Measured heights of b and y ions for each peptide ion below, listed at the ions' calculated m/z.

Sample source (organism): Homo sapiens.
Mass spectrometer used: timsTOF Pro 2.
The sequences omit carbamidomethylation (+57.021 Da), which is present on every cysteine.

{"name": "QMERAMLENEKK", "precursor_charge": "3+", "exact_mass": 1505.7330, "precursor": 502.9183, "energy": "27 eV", "mz": [275.208,404.250,518.293,616.287,624.324,647.336,689.844,747.328,760.420,962.498], "rel": [354,702,716,354,754,367,999,425,522,644], "annotation": ["y2","y3","y4","b5","y10(2+)","y5","y11(2+)","b6","y6","y8"]}

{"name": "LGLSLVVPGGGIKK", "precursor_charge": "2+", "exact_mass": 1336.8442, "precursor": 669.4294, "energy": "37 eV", "mz": [275.208,284.197,371.229,388.292,445.313,484.313,559.356,583.381,656.409,682.450,755.477,779.503,836.524,854.546,967.630,1054.662,1167.746,1224.767], "rel": [38,88,112,81,55,114,233,114,999,48,386,70,58,164,158,136,33,80], "annotation": ["y2","b3","b4","y3","y4","b5","y6","b6","y7","b7","y8","b8","b9","y9","y10","y11","y12","y13"]}

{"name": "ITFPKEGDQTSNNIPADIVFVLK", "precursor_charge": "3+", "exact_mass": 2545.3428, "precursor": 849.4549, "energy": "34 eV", "mz": [260.197,362.207,501.305,506.334,557.847,559.280,602.796,605.402,659.817,671.890,715.406,716.398,716.839,773.381,833.513,888.446,904.550,914.939,980.505,1001.603,1016.505,1093.079,1114.687,1117.552,1144.084,1166.613,1200.626,1204.584,1228.730,1429.805,1432.670,1545.754], "rel": [237,123,433,203,186,252,247,145,226,191,152,72,659,999,130,219,144,35,166,803,121,166,121,19,177,228,112,40,131,18,152,19], "annotation": ["y2","b3","y9(2+)","y4","y10(2+)","b10(2+)","b11(2+)","y5","b12(2+)","y12(2+)","y13(2+)","b6","b13(2+)","b14(2+)","y7","b8","y8","b17(2+)","y18(2+)","y9","b9","y20(2+)","y10","b10","b21(2+)","y21(2+)","b22(2+)","b11","y11","y13","b13","b14"]}

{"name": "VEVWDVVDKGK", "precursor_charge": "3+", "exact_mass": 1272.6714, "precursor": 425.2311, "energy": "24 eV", "mz": [323.200,473.753,523.287,546.325,587.809,629.293,645.393,760.420,946.499], "rel": [999,134,579,542,755,402,560,566,451], "annotation": ["y6(2+)","y8(2+)","y9(2+)","y5","y10(2+)","b5","y6","y7","y8"]}

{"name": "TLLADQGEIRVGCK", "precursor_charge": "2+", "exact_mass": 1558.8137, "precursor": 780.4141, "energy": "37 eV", "mz": [307.143,328.223,364.165,399.260,514.287,619.334,642.346,732.419,828.410,861.461,918.483,941.494,1046.541,1097.595,1161.568,1232.605,1345.689], "rel": [491,529,306,642,999,579,374,369,88,147,344,239,210,344,243,231,340], "annotation": ["y2","b3","y3","b4","b5","y5","b6","y6","b8","y7","y8","b9","y9","b10","y10","y11","y12"]}

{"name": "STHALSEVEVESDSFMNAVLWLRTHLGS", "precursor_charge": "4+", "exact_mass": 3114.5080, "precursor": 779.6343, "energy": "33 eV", "mz": [326.146,363.674,397.183,413.209,413.214,477.730,485.267,510.267,514.262,527.264,591.786,597.299,626.862,635.302,670.363,683.883,692.815,726.342,749.403,783.447,809.865,822.938,825.410,866.454,923.967,954.453,967.483,969.526,1032.004,1053.521,1081.539,1082.611,1146.060,1181.679,1182.564,1269.596,1384.623], "rel": [407,32,217,42,466,775,410,266,287,393,999,77,266,273,256,568,291,683,400,606,210,533,561,365,365,617,747,126,919,245,389,105,340,133,337,270,186], "annotation": ["b3","b7(2+)","b4","b8(2+)","y4","b9(2+)","y8(2+)","b5","y5","b10(2+)","b11(2+)","b6","y11(2+)","b12(2+)","y6","y12(2+)","b13(2+)","b7","y13(2+)","y7","b15(2+)","y14(2+)","b8","y15(2+)","y16(2+)","b9","y17(2+)","y8","y18(2+)","b10","y19(2+)","y9","y20(2+)","y10","b11","b12","b13"]}

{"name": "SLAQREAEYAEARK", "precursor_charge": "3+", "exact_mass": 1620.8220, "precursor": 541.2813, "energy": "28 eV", "mz": [201.123,272.160,287.669,369.201,374.251,378.704,433.722,443.225,469.241,503.294,524.757,556.320,560.275,574.331,611.812,675.842,685.363,711.360,737.394,738.365,756.400,767.902,866.437,885.442,937.474,1048.506], "rel": [53,57,72,219,60,47,72,95,63,325,38,89,109,336,123,101,81,999,198,98,82,82,57,113,72,32], "annotation": ["b2","b3","y5(2+)","y6(2+)","y3","b7(2+)","y7(2+)","b8(2+)","y8(2+)","y4","b9(2+)","b5","b10(2+)","y5","y10(2+)","y11(2+)","b6","y12(2+)","y6","b13(2+)","b7","y13(2+)","y7","b8","y8","b9"]}

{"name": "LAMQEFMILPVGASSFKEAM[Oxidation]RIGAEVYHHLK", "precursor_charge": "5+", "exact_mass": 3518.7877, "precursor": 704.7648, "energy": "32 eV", "mz": [316.169,444.228,573.270,720.339,770.906,835.428,851.379,964.463,996.526,1077.547,1124.071,1166.632,1173.605,1222.131,1262.642,1278.673,1330.690], "rel": [527,587,479,661,494,535,631,999,33,119,82,171,200,241,316,271,156], "annotation": ["b3","b4","b5","b6","y13(2+)","y14(2+)","b7","b8","y8","b9","y20(2+)","y10","y21(2+)","y22(2+)","b23(2+)","y23(2+)","b12"]}

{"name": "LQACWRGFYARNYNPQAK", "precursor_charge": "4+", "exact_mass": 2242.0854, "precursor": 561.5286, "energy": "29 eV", "mz": [218.150,242.150,443.261,557.304,720.367,762.370], "rel": [502,288,660,999,751,502], "annotation": ["y2","b2","y4","y5","y6","b12(2+)"]}

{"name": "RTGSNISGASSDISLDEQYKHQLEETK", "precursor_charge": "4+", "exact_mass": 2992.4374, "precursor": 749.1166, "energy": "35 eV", "mz": [315.172,422.717,516.253,629.337,716.369,747.388,773.390,774.370,844.427,874.429,930.971,931.459,1075.516,1139.545,1183.061], "rel": [999,479,873,272,227,308,282,500,293,474,479,389,903,565,323], "annotation": ["b6(2+)","b9(2+)","b5","b6","b7","y6","b8","y12(2+)","b9","y14(2+)","y15(2+)","b10","y18(2+)","y20(2+)","y21(2+)"]}